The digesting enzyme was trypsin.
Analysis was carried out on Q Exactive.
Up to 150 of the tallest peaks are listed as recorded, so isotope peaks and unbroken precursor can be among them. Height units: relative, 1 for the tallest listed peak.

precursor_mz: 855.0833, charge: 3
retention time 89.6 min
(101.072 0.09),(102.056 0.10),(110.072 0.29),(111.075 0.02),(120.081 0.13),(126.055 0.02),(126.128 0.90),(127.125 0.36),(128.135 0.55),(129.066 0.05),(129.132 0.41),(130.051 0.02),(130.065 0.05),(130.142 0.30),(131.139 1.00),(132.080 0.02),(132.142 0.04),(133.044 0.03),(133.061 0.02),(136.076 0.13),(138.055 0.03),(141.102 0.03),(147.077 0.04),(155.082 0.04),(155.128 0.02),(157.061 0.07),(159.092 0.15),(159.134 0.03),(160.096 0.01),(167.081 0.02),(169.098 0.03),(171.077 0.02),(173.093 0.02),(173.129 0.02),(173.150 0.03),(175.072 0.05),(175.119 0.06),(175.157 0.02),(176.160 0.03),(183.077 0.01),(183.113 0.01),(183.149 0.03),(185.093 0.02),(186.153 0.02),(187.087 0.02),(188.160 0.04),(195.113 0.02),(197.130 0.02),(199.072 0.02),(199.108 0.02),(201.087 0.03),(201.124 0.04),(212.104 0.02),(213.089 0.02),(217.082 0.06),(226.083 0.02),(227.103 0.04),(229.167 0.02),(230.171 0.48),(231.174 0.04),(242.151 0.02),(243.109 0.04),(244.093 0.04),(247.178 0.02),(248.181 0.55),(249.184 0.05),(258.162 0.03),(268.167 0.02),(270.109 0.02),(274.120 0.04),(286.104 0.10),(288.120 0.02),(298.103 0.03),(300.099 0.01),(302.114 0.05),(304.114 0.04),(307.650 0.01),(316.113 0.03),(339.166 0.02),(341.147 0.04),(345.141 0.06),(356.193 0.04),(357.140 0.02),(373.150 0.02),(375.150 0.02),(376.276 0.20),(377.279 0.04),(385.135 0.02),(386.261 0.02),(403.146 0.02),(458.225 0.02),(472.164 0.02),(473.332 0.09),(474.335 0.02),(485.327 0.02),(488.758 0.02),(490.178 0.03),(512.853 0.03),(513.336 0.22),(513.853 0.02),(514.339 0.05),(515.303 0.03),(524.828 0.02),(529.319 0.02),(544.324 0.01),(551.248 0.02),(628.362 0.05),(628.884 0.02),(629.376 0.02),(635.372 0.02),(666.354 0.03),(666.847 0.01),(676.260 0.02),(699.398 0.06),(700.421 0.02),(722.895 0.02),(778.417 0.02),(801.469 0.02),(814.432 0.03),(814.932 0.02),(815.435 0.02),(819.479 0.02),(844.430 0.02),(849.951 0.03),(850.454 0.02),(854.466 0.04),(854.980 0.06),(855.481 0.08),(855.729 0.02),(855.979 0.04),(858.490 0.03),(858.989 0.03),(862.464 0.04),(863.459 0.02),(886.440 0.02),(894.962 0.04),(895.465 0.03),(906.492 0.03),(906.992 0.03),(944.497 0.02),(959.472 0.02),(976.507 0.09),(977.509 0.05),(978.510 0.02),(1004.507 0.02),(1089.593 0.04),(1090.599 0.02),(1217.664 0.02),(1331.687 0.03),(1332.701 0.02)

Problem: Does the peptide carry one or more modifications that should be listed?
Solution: Yes. Mods: a TMT 6/10/11-plex tag on K20.

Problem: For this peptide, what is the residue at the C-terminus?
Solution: K = lysine.

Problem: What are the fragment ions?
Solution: 376.276 [y1], 513.336 [y2], 628.362 [y3], 699.398 [y4], 862.464 [y5], 976.507 [y6], 488.758 [y6++], 1089.593 [y7], 1331.687 [y9], 666.354 [y9++], 722.895 [y10++], 844.430 [y12++], 894.962 [y13++], 944.497 [y14++], 175.072 [b2], 304.114 [b3], 375.150 [b4], 490.178 [b5], 676.260 [b6], 959.472 [y6-NH3], 778.417 [y11-NH3++], 886.440 [y13-NH3++], 157.061 [b2-H2O], 286.104 [b3-H2O], 357.140 [b4-H2O], 472.164 [b5-H2O], 147.077 [a2], 270.109 [int. SEA-H2O], 288.120 [int. SEA], 298.103 [int. EAD-H2O], 316.113 [int. EAD], 345.141 [int. TDQ], 356.193 [int. QLN], 373.150 [int. ADW], 403.146 [int. SEAD], 458.225 [int. TDQL], 101.072 [Q immonium], 102.056 [E immonium], 110.072 [H immonium], 136.076 [Y immonium], 159.092 [W immonium], 230.171 [tag ion], 126.128 [reporter], 127.125 [reporter], 128.135 [reporter], 129.132 [reporter], 130.142 [reporter], 131.139 [reporter], 111.075 [H immonium iso1], 132.142 [reporter iso1], 160.096 [W immonium iso1], 231.174 [tag ion iso1], 377.279 [y1 iso1], 514.339 [y2 iso1], 895.465 [y13++ iso1], 977.509 [y6 iso1], 978.510 [y6 iso2], 1090.599 [y7 iso1], 1332.701 [y9 iso1]

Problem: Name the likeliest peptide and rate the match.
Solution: {"SSEADWVTDQLNQINYADHK[TMT6plex]": "near certain, 99%"}

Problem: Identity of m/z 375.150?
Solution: At m/z 375.150 the ion is b4, which denotes the first 4 residues (SSEA), charge 1+.

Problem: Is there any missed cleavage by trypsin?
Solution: No missed cleavages.

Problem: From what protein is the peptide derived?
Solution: Complement factor B (CFB, P81187), residues 329 to 348.